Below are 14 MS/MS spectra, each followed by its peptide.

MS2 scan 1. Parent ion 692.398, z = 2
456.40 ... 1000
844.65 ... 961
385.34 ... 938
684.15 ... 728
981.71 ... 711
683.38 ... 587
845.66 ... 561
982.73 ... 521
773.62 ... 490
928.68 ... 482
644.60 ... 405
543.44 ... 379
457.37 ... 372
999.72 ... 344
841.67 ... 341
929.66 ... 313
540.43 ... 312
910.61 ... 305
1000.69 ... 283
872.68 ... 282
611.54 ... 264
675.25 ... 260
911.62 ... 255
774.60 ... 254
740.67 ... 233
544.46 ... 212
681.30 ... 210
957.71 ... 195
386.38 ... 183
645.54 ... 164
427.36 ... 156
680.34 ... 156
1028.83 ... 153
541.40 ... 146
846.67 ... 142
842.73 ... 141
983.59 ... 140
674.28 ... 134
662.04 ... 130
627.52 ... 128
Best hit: ILEAIAETSAPLR
Confidence: almost certain
Other contenders: n/a
Peaks accounted for:
456.40 ... 1000 y4+
844.65 ... 961 y8+
385.34 ... 938 y3+
684.15 ... 728 none
981.71 ... 711 b10-H2O+
683.38 ... 587 prec-H2O++
845.66 ... 561 y8+ M+1
982.73 ... 521 b10-H2O+ M+1
773.62 ... 490 y7+
928.68 ... 482 b9+
644.60 ... 405 y6+
543.44 ... 379 y5+
457.37 ... 372 y4+ M+1
999.72 ... 344 b10+
841.67 ... 341 b8+
929.66 ... 313 b9+ M+1
540.43 ... 312 b5+
910.61 ... 305 b9-H2O+
1000.69 ... 283 none
872.68 ... 282 none
611.54 ... 264 b6+
675.25 ... 260 none
911.62 ... 255 none
774.60 ... 254 y7+ M+1
740.67 ... 233 b7+
544.46 ... 212 none
681.30 ... 210 none
957.71 ... 195 y9+
386.38 ... 183 y3+ M+1
645.54 ... 164 y6+ M+1
427.36 ... 156 b4+
680.34 ... 156 none
1028.83 ... 153 y10+
541.40 ... 146 b5+ M+1
846.67 ... 142 none
842.73 ... 141 b8+ M+1
983.59 ... 140 none
674.28 ... 134 none
662.04 ... 130 none
627.52 ... 128 none

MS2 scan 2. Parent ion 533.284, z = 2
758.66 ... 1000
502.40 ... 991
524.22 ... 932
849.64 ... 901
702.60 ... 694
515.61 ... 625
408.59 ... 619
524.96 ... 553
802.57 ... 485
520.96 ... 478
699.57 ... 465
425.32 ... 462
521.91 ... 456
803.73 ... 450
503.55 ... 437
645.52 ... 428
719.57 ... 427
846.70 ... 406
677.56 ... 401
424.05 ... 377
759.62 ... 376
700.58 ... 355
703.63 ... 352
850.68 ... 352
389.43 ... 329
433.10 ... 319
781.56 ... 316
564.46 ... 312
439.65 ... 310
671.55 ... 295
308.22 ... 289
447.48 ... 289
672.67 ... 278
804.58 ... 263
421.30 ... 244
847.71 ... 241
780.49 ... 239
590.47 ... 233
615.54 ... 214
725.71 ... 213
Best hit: TDFSILVDR
Confidence: almost certain
Other contenders: n/a
Peaks accounted for:
758.66 ... 1000 none
502.40 ... 991 y4+
524.22 ... 932 prec-H2O++
849.64 ... 901 y7+
702.60 ... 694 y6+
515.61 ... 625 none
408.59 ... 619 none
524.96 ... 553 none
802.57 ... 485 none
520.96 ... 478 none
699.57 ... 465 none
425.32 ... 462 none
521.91 ... 456 none
803.73 ... 450 none
503.55 ... 437 y4+ M+1
645.52 ... 428 none
719.57 ... 427 none
846.70 ... 406 none
677.56 ... 401 b6+
424.05 ... 377 none
759.62 ... 376 none
700.58 ... 355 none
703.63 ... 352 y6+ M+1
850.68 ... 352 y7+ M+1
389.43 ... 329 y3+
433.10 ... 319 none
781.56 ... 316 none
564.46 ... 312 b5+
439.65 ... 310 none
671.55 ... 295 none
308.22 ... 289 y5++
447.48 ... 289 none
672.67 ... 278 none
804.58 ... 263 none
421.30 ... 244 none
847.71 ... 241 none
780.49 ... 239 none
590.47 ... 233 none
615.54 ... 214 y5+
725.71 ... 213 none

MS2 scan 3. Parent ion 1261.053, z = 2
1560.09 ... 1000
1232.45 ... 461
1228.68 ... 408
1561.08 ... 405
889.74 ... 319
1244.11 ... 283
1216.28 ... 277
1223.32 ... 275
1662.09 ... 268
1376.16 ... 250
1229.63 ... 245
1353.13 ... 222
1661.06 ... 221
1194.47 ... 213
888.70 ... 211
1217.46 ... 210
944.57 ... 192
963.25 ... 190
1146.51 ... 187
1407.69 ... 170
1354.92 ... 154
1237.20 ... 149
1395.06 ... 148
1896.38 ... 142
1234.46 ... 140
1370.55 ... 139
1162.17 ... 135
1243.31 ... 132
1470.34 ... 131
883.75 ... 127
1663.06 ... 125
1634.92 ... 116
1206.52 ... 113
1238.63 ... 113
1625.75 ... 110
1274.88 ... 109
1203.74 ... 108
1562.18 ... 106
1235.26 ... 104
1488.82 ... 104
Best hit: SPTEESTETPSTEEQPASVEEEK
Confidence: highly likely
Other contenders: n/a
Peaks accounted for:
1560.09 ... 1000 y14+
1232.45 ... 461 none
1228.68 ... 408 none
1561.08 ... 405 y14+ M+1
889.74 ... 319 none
1244.11 ... 283 none
1216.28 ... 277 none
1223.32 ... 275 none
1662.09 ... 268 y15+ M+1
1376.16 ... 250 none
1229.63 ... 245 none
1353.13 ... 222 none
1661.06 ... 221 y15+
1194.47 ... 213 none
888.70 ... 211 y8+
1217.46 ... 210 none
944.57 ... 192 b9-H2O+
963.25 ... 190 none
1146.51 ... 187 b11+
1407.69 ... 170 none
1354.92 ... 154 none
1237.20 ... 149 none
1395.06 ... 148 none
1896.38 ... 142 none
1234.46 ... 140 none
1370.55 ... 139 none
1162.17 ... 135 none
1243.31 ... 132 none
1470.34 ... 131 none
883.75 ... 127 none
1663.06 ... 125 none
1634.92 ... 116 none
1206.52 ... 113 none
1238.63 ... 113 none
1625.75 ... 110 none
1274.88 ... 109 y11+
1203.74 ... 108 none
1562.18 ... 106 none
1235.26 ... 104 none
1488.82 ... 104 none

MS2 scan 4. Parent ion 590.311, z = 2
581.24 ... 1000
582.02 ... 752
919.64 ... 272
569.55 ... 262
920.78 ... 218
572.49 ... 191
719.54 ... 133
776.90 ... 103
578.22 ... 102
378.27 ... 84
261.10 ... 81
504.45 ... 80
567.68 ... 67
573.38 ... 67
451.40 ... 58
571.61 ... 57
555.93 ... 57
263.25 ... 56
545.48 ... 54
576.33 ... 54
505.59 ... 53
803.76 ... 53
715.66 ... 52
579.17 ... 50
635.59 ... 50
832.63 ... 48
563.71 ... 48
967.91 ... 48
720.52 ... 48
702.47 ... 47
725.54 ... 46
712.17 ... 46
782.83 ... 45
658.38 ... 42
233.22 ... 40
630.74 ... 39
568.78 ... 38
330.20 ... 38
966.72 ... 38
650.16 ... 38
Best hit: LFSLSQGWGGK
Confidence: almost certain
Other contenders: n/a
Peaks accounted for:
581.24 ... 1000 prec-H2O++
582.02 ... 752 none
919.64 ... 272 y9+ or b8+
569.55 ... 262 none
920.78 ... 218 none
572.49 ... 191 none
719.54 ... 133 y7+
776.90 ... 103 none
578.22 ... 102 none
378.27 ... 84 none
261.10 ... 81 none
504.45 ... 80 y5+
567.68 ... 67 none
573.38 ... 67 none
451.40 ... 58 none
571.61 ... 57 none
555.93 ... 57 none
263.25 ... 56 none
545.48 ... 54 none
576.33 ... 54 none
505.59 ... 53 none
803.76 ... 53 none
715.66 ... 52 b7-H2O+
579.17 ... 50 none
635.59 ... 50 none
832.63 ... 48 y8+
563.71 ... 48 none
967.91 ... 48 none
720.52 ... 48 y7+ M+1
702.47 ... 47 y7-NH3+
725.54 ... 46 none
712.17 ... 46 none
782.83 ... 45 none
658.38 ... 42 none
233.22 ... 40 a2+
630.74 ... 39 none
568.78 ... 38 none
330.20 ... 38 none
966.72 ... 38 none
650.16 ... 38 none

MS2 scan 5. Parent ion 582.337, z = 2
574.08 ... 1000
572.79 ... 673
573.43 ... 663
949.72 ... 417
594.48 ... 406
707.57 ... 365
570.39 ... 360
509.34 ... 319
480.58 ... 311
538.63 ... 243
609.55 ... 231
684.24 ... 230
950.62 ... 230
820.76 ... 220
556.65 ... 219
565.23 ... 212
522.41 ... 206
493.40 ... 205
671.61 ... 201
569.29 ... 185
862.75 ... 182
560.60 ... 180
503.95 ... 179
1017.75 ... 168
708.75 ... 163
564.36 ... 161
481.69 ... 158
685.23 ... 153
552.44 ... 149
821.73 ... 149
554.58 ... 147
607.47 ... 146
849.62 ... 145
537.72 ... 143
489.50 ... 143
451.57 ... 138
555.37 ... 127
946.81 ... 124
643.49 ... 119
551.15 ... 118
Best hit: LTELLTQFAK
Confidence: almost certain
Other contenders: n/a
Peaks accounted for:
574.08 ... 1000 none
572.79 ... 673 none
573.43 ... 663 prec-H2O++
949.72 ... 417 y8+
594.48 ... 406 y5+
707.57 ... 365 y6+
570.39 ... 360 b5+
509.34 ... 319 none
480.58 ... 311 none
538.63 ... 243 none
609.55 ... 231 none
684.24 ... 230 none
950.62 ... 230 y8+ M+1
820.76 ... 220 y7+
556.65 ... 219 none
565.23 ... 212 none
522.41 ... 206 none
493.40 ... 205 y4+
671.61 ... 201 b6+
569.29 ... 185 none
862.75 ... 182 none
560.60 ... 180 none
503.95 ... 179 none
1017.75 ... 168 b9+
708.75 ... 163 y6+ M+1
564.36 ... 161 none
481.69 ... 158 none
685.23 ... 153 none
552.44 ... 149 b5-H2O+
821.73 ... 149 y7+ M+1
554.58 ... 147 none
607.47 ... 146 none
849.62 ... 145 none
537.72 ... 143 none
489.50 ... 143 none
451.57 ... 138 none
555.37 ... 127 none
946.81 ... 124 b8+
643.49 ... 119 none
551.15 ... 118 none

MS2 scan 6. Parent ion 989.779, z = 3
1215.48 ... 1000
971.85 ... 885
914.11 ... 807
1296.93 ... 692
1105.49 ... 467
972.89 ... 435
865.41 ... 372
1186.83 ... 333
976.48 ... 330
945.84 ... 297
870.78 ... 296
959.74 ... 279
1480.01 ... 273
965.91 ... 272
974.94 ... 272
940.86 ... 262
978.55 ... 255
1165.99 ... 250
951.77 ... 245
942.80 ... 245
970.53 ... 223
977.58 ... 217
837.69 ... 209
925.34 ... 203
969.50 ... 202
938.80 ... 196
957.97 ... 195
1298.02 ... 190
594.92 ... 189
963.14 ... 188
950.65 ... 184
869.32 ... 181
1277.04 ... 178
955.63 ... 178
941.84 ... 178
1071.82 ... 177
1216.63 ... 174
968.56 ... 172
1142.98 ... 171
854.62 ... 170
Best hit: DLFYGYDTLM[Oxidation]ENVSDPSHIDFAHHK
Confidence: highly likely
Other contenders: n/a
Peaks accounted for:
1215.48 ... 1000 y21++
971.85 ... 885 none
914.11 ... 807 y23+++
1296.93 ... 692 y22++
1105.49 ... 467 y19++
972.89 ... 435 none
865.41 ... 372 none
1186.83 ... 333 y20++
976.48 ... 330 none
945.84 ... 297 none
870.78 ... 296 none
959.74 ... 279 none
1480.01 ... 273 none
965.91 ... 272 none
974.94 ... 272 none
940.86 ... 262 y16++
978.55 ... 255 none
1165.99 ... 250 none
951.77 ... 245 y24+++
942.80 ... 245 none
970.53 ... 223 none
977.58 ... 217 none
837.69 ... 209 none
925.34 ... 203 none
969.50 ... 202 none
938.80 ... 196 b16++
957.97 ... 195 none
1298.02 ... 190 none
594.92 ... 189 y10++
963.14 ... 188 none
950.65 ... 184 none
869.32 ... 181 none
1277.04 ... 178 none
955.63 ... 178 none
941.84 ... 178 none
1071.82 ... 177 none
1216.63 ... 174 none
968.56 ... 172 none
1142.98 ... 171 none
854.62 ... 170 none

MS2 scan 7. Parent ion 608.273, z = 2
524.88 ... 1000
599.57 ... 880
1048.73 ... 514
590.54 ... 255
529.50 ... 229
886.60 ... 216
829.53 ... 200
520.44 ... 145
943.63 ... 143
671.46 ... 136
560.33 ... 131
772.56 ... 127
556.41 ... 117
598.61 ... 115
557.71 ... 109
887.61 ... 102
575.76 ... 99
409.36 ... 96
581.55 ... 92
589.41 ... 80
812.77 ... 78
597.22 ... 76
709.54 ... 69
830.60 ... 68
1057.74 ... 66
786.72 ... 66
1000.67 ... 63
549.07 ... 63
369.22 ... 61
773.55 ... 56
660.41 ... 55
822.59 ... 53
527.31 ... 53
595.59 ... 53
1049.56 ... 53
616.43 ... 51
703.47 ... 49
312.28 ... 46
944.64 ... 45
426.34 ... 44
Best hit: TGGGGGGTDFFSR
Confidence: almost certain
Other contenders: n/a
Peaks accounted for:
524.88 ... 1000 none
599.57 ... 880 prec-H2O++
1048.73 ... 514 none
590.54 ... 255 none
529.50 ... 229 y11++
886.60 ... 216 y8+
829.53 ... 200 y7+
520.44 ... 145 y11-H2O++
943.63 ... 143 y9+
671.46 ... 136 y5+
560.33 ... 131 none
772.56 ... 127 y6+
556.41 ... 117 y4+
598.61 ... 115 none
557.71 ... 109 none
887.61 ... 102 y8+ M+1
575.76 ... 99 none
409.36 ... 96 y3+
581.55 ... 92 none
589.41 ... 80 none
812.77 ... 78 none
597.22 ... 76 none
709.54 ... 69 none
830.60 ... 68 y7+ M+1
1057.74 ... 66 y11+
786.72 ... 66 none
1000.67 ... 63 y10+
549.07 ... 63 none
369.22 ... 61 b6-H2O+
773.55 ... 56 y6+ M+1
660.41 ... 55 b9+
822.59 ... 53 none
527.31 ... 53 b8-H2O+
595.59 ... 53 none
1049.56 ... 53 none
616.43 ... 51 none
703.47 ... 49 none
312.28 ... 46 b5-H2O+
944.64 ... 45 y9+ M+1
426.34 ... 44 b7-H2O+

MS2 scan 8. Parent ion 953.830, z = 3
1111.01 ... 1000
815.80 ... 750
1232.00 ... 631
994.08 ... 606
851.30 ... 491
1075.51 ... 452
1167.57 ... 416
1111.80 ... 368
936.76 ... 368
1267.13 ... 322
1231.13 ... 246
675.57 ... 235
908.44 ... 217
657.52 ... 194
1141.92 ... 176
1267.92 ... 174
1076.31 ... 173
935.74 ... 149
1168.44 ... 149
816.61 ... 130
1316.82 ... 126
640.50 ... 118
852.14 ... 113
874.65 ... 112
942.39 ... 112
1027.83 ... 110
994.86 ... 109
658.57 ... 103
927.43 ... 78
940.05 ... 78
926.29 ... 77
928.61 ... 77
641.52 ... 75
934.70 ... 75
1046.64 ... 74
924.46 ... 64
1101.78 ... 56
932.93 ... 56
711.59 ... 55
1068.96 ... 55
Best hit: DIVAQIAYATIAGDVIM[Oxidation]AAAYAHELPR
Confidence: highly likely
Other contenders: n/a
Peaks accounted for:
1111.01 ... 1000 y21++
815.80 ... 750 y15++
1232.00 ... 631 none
994.08 ... 606 none
851.30 ... 491 y16++
1075.51 ... 452 y20++
1167.57 ... 416 y22++
1111.80 ... 368 none
936.76 ... 368 none
1267.13 ... 322 y24++
1231.13 ... 246 y23++
675.57 ... 235 none
908.44 ... 217 none
657.52 ... 194 none
1141.92 ... 176 none
1267.92 ... 174 none
1076.31 ... 173 none
935.74 ... 149 none
1168.44 ... 149 none
816.61 ... 130 none
1316.82 ... 126 none
640.50 ... 118 b6+
852.14 ... 113 none
874.65 ... 112 b8+
942.39 ... 112 none
1027.83 ... 110 y9+
994.86 ... 109 none
658.57 ... 103 none
927.43 ... 78 none
940.05 ... 78 none
926.29 ... 77 none
928.61 ... 77 none
641.52 ... 75 none
934.70 ... 75 none
1046.64 ... 74 b10+
924.46 ... 64 none
1101.78 ... 56 y21-H2O++
932.93 ... 56 none
711.59 ... 55 b7+
1068.96 ... 55 none

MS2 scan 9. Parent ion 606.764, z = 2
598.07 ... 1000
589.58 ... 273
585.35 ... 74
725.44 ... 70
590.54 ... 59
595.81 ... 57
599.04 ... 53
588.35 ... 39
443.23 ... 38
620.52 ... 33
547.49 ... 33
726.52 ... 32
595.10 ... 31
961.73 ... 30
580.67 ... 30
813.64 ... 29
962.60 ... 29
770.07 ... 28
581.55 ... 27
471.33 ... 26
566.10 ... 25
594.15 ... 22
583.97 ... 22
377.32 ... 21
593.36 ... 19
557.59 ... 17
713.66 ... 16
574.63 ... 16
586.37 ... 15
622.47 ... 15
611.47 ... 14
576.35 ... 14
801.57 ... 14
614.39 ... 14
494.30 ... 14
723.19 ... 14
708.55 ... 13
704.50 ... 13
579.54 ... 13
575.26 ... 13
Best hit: QPDFNSM[Oxidation]TEK
Confidence: highly likely
Other contenders: n/a
Peaks accounted for:
598.07 ... 1000 prec-H2O++
589.58 ... 273 none
585.35 ... 74 b5-NH3+
725.44 ... 70 y6+
590.54 ... 59 none
595.81 ... 57 none
599.04 ... 53 none
588.35 ... 39 none
443.23 ... 38 none
620.52 ... 33 none
547.49 ... 33 none
726.52 ... 32 y6+ M+1
595.10 ... 31 none
961.73 ... 30 none
580.67 ... 30 none
813.64 ... 29 none
962.60 ... 29 none
770.07 ... 28 none
581.55 ... 27 none
471.33 ... 26 b4-NH3+
566.10 ... 25 none
594.15 ... 22 y5-NH3+
583.97 ... 22 none
377.32 ... 21 y3+
593.36 ... 19 none
557.59 ... 17 none
713.66 ... 16 none
574.63 ... 16 none
586.37 ... 15 b5-NH3+ M+1
622.47 ... 15 none
611.47 ... 14 none
576.35 ... 14 none
801.57 ... 14 none
614.39 ... 14 none
494.30 ... 14 none
723.19 ... 14 none
708.55 ... 13 none
704.50 ... 13 none
579.54 ... 13 none
575.26 ... 13 none

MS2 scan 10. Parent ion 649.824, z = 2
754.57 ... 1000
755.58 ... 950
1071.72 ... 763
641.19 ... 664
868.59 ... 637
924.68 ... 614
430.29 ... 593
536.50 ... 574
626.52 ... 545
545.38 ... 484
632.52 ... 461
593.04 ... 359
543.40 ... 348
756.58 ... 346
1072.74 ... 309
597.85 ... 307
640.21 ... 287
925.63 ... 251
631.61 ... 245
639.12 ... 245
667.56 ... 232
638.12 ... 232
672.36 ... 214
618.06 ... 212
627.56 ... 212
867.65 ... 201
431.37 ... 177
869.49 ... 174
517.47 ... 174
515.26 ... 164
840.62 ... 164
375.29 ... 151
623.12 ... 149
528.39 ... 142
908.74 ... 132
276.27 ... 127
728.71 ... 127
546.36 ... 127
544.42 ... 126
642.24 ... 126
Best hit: NIM[Oxidation]GISYLDTR
Confidence: almost certain
Other contenders: n/a
Peaks accounted for:
754.57 ... 1000 y6+
755.58 ... 950 none
1071.72 ... 763 y9+
641.19 ... 664 prec-H2O++
868.59 ... 637 none
924.68 ... 614 y8+
430.29 ... 593 none
536.50 ... 574 y9++
626.52 ... 545 none
545.38 ... 484 b5+
632.52 ... 461 b6+
593.04 ... 359 y10++
543.40 ... 348 none
756.58 ... 346 none
1072.74 ... 309 y9+ M+1
597.85 ... 307 none
640.21 ... 287 none
925.63 ... 251 y8+ M+1
631.61 ... 245 none
639.12 ... 245 none
667.56 ... 232 y5+
638.12 ... 232 none
672.36 ... 214 none
618.06 ... 212 none
627.56 ... 212 none
867.65 ... 201 y7+
431.37 ... 177 none
869.49 ... 174 none
517.47 ... 174 a5+
515.26 ... 164 none
840.62 ... 164 none
375.29 ... 151 b3+
623.12 ... 149 none
528.39 ... 142 b5-NH3+
908.74 ... 132 b8+
276.27 ... 127 y2+
728.71 ... 127 none
546.36 ... 127 b5+ M+1
544.42 ... 126 none
642.24 ... 126 none

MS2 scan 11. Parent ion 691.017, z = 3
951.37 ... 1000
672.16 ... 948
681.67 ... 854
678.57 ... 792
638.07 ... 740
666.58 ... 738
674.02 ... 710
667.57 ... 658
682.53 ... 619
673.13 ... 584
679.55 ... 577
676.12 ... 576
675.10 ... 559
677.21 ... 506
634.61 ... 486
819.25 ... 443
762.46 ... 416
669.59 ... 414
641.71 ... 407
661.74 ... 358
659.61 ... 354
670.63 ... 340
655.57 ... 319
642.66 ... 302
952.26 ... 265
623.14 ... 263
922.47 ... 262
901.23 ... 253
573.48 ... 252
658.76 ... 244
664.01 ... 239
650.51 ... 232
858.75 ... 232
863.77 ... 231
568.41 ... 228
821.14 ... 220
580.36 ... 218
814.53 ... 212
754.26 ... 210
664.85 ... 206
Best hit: GITYLHEQGGSNFVHGNIK
Confidence: highly likely
Other contenders: n/a
Peaks accounted for:
951.37 ... 1000 y17++
672.16 ... 948 none
681.67 ... 854 none
678.57 ... 792 none
638.07 ... 740 none
666.58 ... 738 none
674.02 ... 710 none
667.57 ... 658 none
682.53 ... 619 none
673.13 ... 584 none
679.55 ... 577 none
676.12 ... 576 none
675.10 ... 559 none
677.21 ... 506 none
634.61 ... 486 y17+++
819.25 ... 443 y15++
762.46 ... 416 y14++
669.59 ... 414 none
641.71 ... 407 none
661.74 ... 358 none
659.61 ... 354 none
670.63 ... 340 none
655.57 ... 319 none
642.66 ... 302 none
952.26 ... 265 none
623.14 ... 263 none
922.47 ... 262 none
901.23 ... 253 none
573.48 ... 252 none
658.76 ... 244 none
664.01 ... 239 none
650.51 ... 232 none
858.75 ... 232 none
863.77 ... 231 none
568.41 ... 228 y5+
821.14 ... 220 b15++
580.36 ... 218 none
814.53 ... 212 y7+ or b7+
754.26 ... 210 none
664.85 ... 206 none

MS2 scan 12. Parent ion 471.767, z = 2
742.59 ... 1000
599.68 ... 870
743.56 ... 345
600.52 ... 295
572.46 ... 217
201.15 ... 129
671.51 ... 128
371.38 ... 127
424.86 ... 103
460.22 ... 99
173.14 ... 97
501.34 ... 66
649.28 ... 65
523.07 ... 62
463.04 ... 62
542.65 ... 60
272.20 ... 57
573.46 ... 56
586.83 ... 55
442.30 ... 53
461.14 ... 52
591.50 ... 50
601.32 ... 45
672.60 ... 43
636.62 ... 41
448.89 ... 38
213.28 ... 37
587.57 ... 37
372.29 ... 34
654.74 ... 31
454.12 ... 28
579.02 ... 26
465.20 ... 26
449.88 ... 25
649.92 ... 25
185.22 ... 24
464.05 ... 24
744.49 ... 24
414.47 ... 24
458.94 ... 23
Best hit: TVAVAPAGEK
Confidence: highly likely
Other contenders: n/a
Peaks accounted for:
742.59 ... 1000 y8+
599.68 ... 870 none
743.56 ... 345 y8+ M+1
600.52 ... 295 none
572.46 ... 217 y6+
201.15 ... 129 b2+
671.51 ... 128 y7+
371.38 ... 127 b4+
424.86 ... 103 none
460.22 ... 99 none
173.14 ... 97 a2+
501.34 ... 66 y5+
649.28 ... 65 none
523.07 ... 62 none
463.04 ... 62 none
542.65 ... 60 none
272.20 ... 57 b3+
573.46 ... 56 y6+ M+1
586.83 ... 55 none
442.30 ... 53 b5+
461.14 ... 52 none
591.50 ... 50 none
601.32 ... 45 none
672.60 ... 43 y7+ M+1
636.62 ... 41 none
448.89 ... 38 none
213.28 ... 37 none
587.57 ... 37 none
372.29 ... 34 b4+ M+1
654.74 ... 31 none
454.12 ... 28 none
579.02 ... 26 none
465.20 ... 26 none
449.88 ... 25 none
649.92 ... 25 none
185.22 ... 24 none
464.05 ... 24 none
744.49 ... 24 none
414.47 ... 24 none
458.94 ... 23 none

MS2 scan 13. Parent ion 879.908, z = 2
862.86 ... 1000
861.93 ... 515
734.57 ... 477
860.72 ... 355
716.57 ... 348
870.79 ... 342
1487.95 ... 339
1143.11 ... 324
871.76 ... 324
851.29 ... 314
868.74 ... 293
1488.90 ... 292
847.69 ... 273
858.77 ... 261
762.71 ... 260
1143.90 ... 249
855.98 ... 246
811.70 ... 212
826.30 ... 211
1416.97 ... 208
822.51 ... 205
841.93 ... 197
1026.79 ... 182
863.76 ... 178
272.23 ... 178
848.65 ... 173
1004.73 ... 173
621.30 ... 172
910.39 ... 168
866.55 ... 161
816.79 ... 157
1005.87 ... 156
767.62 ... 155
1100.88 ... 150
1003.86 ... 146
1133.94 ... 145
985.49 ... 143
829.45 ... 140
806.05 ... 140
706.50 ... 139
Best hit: FFTETEENSAM[Oxidation]LAPR
Confidence: highly likely
Other contenders: n/a
Peaks accounted for:
862.86 ... 1000 none
861.93 ... 515 none
734.57 ... 477 none
860.72 ... 355 none
716.57 ... 348 none
870.79 ... 342 prec-H2O++
1487.95 ... 339 b13+
1143.11 ... 324 none
871.76 ... 324 none
851.29 ... 314 none
868.74 ... 293 none
1488.90 ... 292 b13+ M+1
847.69 ... 273 none
858.77 ... 261 y8-NH3+
762.71 ... 260 none
1143.90 ... 249 none
855.98 ... 246 none
811.70 ... 212 none
826.30 ... 211 none
1416.97 ... 208 b12+
822.51 ... 205 none
841.93 ... 197 none
1026.79 ... 182 none
863.76 ... 178 none
272.23 ... 178 y2+
848.65 ... 173 none
1004.73 ... 173 y9+
621.30 ... 172 none
910.39 ... 168 none
866.55 ... 161 b7-H2O+
816.79 ... 157 none
1005.87 ... 156 none
767.62 ... 155 none
1100.88 ... 150 none
1003.86 ... 146 none
1133.94 ... 145 y10+
985.49 ... 143 none
829.45 ... 140 none
806.05 ... 140 none
706.50 ... 139 none

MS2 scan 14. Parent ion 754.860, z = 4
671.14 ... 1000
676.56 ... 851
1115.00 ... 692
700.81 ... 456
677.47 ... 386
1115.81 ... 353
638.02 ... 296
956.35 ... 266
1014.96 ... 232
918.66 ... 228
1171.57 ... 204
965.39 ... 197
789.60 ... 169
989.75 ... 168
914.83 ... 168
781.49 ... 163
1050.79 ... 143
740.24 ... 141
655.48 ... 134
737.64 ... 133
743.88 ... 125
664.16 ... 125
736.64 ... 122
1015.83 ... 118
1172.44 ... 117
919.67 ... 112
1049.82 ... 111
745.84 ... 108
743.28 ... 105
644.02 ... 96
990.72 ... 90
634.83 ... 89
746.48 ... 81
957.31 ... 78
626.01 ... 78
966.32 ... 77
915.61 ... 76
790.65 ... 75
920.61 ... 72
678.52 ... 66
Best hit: RNDDEDAKEELYSYVTVAELPAEGFR
Confidence: highly likely
Other contenders: n/a
Peaks accounted for:
671.14 ... 1000 none
676.56 ... 851 y6+
1115.00 ... 692 b19++
700.81 ... 456 b18+++
677.47 ... 386 y6+ M+1
1115.81 ... 353 none
638.02 ... 296 none
956.35 ... 266 none
1014.96 ... 232 b17++
918.66 ... 228 y8+
1171.57 ... 204 none
965.39 ... 197 b16++
789.60 ... 169 y7+
989.75 ... 168 y9+
914.83 ... 168 b15++
781.49 ... 163 b20+++
1050.79 ... 143 none
740.24 ... 141 b12++
655.48 ... 134 none
737.64 ... 133 none
743.88 ... 125 none
664.16 ... 125 none
736.64 ... 122 none
1015.83 ... 118 none
1172.44 ... 117 none
919.67 ... 112 y8+ M+1
1049.82 ... 111 none
745.84 ... 108 none
743.28 ... 105 none
644.02 ... 96 b16+++
990.72 ... 90 y9+ M+1
634.83 ... 89 none
746.48 ... 81 none
957.31 ... 78 none
626.01 ... 78 none
966.32 ... 77 none
915.61 ... 76 none
790.65 ... 75 y7+ M+1
920.61 ... 72 none
678.52 ... 66 none

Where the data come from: The material is from Selaginella moellendorffii. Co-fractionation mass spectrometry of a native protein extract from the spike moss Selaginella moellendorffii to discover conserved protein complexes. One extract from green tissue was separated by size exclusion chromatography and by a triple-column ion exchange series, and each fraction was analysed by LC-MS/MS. Protease: trypsin. The mass spectrometer used for acquisition was Orbitrap Fusion Lumos. MS2 resolution: low (0.5 m/z tolerance).